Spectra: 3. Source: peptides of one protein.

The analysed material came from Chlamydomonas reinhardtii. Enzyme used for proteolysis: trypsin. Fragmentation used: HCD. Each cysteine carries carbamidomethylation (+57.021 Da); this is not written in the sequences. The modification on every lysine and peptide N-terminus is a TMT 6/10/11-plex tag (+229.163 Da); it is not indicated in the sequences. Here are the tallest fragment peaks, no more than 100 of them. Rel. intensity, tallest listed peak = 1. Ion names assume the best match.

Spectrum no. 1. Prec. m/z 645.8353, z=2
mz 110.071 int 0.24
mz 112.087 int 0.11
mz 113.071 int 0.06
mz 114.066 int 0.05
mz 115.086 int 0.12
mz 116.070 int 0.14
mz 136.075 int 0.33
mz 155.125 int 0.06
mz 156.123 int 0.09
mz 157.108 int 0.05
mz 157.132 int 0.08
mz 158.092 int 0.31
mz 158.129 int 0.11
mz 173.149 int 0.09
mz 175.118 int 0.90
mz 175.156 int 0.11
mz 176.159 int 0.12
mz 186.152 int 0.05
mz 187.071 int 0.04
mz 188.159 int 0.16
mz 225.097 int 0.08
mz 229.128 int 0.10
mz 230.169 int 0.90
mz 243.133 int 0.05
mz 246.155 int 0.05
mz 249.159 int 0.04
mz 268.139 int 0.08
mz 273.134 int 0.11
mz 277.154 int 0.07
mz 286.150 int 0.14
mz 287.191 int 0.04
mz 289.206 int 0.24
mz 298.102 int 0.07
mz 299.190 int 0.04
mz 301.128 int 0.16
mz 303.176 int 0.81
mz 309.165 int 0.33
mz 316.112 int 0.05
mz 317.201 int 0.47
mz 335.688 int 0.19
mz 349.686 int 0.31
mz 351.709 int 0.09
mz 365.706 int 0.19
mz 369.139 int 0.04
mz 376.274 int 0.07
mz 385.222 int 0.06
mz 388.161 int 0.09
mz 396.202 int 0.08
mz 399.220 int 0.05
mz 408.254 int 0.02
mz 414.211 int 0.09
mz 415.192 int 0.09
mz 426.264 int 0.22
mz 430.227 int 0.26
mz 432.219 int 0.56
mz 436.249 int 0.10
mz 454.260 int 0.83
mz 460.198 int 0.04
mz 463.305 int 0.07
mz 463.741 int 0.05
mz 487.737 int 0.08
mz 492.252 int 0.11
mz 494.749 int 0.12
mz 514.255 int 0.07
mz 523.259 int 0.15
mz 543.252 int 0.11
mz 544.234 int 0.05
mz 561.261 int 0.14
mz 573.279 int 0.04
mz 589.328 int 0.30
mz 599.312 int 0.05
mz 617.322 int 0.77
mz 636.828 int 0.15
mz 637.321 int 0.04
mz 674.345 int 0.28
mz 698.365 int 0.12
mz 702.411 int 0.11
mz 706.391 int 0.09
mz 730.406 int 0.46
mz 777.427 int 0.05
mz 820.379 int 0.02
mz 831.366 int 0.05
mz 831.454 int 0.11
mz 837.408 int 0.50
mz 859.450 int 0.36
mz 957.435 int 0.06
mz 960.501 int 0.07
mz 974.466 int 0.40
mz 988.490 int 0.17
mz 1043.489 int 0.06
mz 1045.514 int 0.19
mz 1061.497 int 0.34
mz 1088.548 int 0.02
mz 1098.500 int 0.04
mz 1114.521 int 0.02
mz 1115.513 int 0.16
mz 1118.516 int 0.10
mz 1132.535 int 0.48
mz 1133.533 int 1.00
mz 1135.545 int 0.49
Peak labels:
110.071  immonium H
112.087  immonium R-NH3
136.075  immonium Y
157.108  y1-H2O
158.092  y1-NH3
175.118  y1
187.071  int(EG)
229.128  y2-NH3
230.169  tag ion
243.133  int(LE)
246.155  y2
249.159  int(YL-CO)
273.134  int(HY-CO)
277.154  int(YL)
286.150  y3-NH3
289.206  a1
298.102  int(EEG-H2O)
301.128  int(HY)
303.176  y3
316.112  int(EEG)
317.201  b1
365.706  b4²⁺
414.211  y4-H2O
415.192  y4-NH3
426.264  a2
430.227  b5²⁺
432.219  y4
436.249  b2-H2O
454.260  b2
487.737  y8²⁺
494.749  b6²⁺
514.255  b7-H2O²⁺
523.259  b7²⁺
543.252  y5-H2O
544.234  y5-NH3
561.261  y5
589.328  a3
599.312  b3-H2O
617.322  b3
636.828  precursor-H2O²⁺
637.321  precursor-NH3²⁺
674.345  y6
702.411  a4
730.406  b4
820.379  y7-NH3
831.454  a5
837.408  y7
859.450  b5
957.435  y8-NH3
960.501  a6
974.466  y8
988.490  b6
1045.514  b7
Ranking: {"SHYLEEGAR": 0.99}

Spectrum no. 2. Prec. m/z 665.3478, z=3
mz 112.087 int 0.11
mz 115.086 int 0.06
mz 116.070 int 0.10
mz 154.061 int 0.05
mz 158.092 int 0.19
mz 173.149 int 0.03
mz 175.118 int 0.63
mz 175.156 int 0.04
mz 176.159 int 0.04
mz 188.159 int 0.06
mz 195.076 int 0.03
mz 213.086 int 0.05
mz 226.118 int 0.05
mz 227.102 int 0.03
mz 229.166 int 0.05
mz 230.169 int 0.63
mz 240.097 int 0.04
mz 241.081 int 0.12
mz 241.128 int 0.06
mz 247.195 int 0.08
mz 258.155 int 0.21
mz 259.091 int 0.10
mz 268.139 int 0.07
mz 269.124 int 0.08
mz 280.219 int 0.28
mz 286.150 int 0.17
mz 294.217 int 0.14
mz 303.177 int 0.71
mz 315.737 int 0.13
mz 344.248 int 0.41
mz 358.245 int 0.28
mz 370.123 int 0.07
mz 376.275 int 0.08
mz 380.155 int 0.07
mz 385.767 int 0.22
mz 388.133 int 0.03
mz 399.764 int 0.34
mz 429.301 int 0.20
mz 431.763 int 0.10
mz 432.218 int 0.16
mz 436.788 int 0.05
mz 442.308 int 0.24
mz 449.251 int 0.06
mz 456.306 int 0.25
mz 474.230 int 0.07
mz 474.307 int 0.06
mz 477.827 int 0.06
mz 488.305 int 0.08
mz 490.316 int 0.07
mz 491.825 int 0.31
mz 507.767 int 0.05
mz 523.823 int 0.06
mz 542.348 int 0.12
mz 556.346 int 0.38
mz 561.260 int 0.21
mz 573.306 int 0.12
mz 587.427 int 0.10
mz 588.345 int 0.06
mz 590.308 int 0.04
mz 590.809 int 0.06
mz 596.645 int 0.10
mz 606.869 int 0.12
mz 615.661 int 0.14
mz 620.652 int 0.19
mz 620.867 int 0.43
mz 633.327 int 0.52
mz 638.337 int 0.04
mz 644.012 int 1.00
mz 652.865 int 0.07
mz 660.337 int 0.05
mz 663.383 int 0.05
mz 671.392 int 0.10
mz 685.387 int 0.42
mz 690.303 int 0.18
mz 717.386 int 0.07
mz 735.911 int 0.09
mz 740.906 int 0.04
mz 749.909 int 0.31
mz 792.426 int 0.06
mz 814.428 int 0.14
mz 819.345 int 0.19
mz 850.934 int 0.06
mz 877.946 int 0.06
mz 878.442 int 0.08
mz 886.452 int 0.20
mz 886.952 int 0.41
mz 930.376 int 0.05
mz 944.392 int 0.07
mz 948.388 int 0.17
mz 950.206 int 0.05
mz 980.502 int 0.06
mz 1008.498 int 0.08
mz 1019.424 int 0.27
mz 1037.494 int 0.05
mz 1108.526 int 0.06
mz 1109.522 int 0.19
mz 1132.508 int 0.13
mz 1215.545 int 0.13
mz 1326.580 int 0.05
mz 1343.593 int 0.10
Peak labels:
112.087  immonium R-NH3
158.092  y1-NH3
175.118  y1
230.169  tag ion
286.150  y2-NH3
294.217  b1²⁺
303.177  y2
358.245  b2²⁺
370.123  int(EEE-H2O)
388.133  int(EEE)
431.763  b3²⁺
432.218  y3
488.305  b4²⁺
523.823  b5²⁺
561.260  y4
587.427  b1
588.345  b6²⁺
644.012  precursor-CH4SO³⁺
652.865  b7²⁺
690.303  y5
717.386  b8²⁺
819.345  y6
930.376  y7-H2O
948.388  y7
1019.424  y8
1132.508  y9
1215.545  y10-CH4SO
Ranking: {"KQM(+15.99)LAEEEEEQR": 0.99}

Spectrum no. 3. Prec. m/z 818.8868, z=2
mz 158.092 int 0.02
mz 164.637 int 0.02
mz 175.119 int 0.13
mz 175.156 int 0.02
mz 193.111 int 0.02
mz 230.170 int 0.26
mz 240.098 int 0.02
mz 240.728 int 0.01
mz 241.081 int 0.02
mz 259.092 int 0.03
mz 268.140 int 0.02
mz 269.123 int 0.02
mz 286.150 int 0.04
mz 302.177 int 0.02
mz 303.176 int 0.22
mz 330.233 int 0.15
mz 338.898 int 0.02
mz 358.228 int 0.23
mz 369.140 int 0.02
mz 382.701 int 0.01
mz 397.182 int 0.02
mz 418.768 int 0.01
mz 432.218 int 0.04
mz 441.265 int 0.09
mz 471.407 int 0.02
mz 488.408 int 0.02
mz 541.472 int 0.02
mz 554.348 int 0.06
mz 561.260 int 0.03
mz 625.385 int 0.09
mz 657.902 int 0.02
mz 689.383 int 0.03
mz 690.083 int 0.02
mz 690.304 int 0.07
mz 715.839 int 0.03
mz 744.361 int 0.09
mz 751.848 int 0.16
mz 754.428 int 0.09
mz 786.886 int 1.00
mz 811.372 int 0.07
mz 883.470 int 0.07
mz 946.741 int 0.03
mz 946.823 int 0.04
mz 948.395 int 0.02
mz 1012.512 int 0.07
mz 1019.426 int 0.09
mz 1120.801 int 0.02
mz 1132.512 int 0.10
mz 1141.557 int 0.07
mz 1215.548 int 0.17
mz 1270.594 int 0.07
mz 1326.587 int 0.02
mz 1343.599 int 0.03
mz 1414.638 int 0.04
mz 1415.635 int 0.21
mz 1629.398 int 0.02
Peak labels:
158.092  y1-NH3
175.119  y1
230.170  tag ion
286.150  y2-NH3
303.176  y2
330.233  a1
358.228  b1
432.218  y3
441.265  b2-CH4SO
554.348  b3-CH4SO
561.260  y4
625.385  b4-CH4SO
689.383  b4
690.304  y5
754.428  b5-CH4SO
786.886  precursor-CH4SO²⁺
883.470  b6-CH4SO
948.395  y7
1012.512  b7-CH4SO
1019.426  y8
1132.512  y9
1141.557  b8-CH4SO
1215.548  y10-CH4SO
1270.594  b9-CH4SO
Ranking: {"QM(+15.99)LAEEEEEQR": 0.99}

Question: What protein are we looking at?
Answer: Cilia- and flagella-associated protein 45 (CFAP45, A8I9E8).

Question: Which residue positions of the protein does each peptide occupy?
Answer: KQMLAEEEEEQR (171-182), QMLAEEEEEQR (172-182), SHYLEEGAR (450-458).

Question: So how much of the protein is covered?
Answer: 21/501 residues (4%).